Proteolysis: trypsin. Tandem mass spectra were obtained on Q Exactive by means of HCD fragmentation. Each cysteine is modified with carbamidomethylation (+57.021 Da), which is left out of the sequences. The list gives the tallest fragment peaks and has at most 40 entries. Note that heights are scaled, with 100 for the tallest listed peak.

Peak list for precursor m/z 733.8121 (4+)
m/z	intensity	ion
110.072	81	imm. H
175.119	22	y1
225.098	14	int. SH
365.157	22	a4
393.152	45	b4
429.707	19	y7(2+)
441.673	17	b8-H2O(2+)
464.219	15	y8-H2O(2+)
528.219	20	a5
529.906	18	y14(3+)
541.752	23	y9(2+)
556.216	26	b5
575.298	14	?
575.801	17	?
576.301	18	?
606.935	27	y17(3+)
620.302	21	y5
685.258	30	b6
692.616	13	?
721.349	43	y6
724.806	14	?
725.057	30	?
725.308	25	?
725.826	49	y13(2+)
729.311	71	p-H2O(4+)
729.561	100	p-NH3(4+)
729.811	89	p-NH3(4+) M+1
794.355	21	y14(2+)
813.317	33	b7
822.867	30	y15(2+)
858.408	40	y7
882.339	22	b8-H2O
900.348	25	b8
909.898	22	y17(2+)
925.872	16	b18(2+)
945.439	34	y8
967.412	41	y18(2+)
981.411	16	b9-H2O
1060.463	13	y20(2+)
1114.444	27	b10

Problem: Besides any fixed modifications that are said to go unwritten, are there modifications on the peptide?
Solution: Yes, it has cyclisation to pyroglutamate on the N-terminus.

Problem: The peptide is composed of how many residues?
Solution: A total of 27 residues.

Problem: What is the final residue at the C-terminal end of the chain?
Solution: Arginine (R)

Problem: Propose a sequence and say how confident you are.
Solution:
1) [Gln->pyro-Glu]-QGSHYEQSVDSSGHSGSHHSHTTSQER (secure)

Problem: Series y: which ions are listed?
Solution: y1, y5, y6, y7, y8, y9, y13, y14, y15, y17, y18 and y20.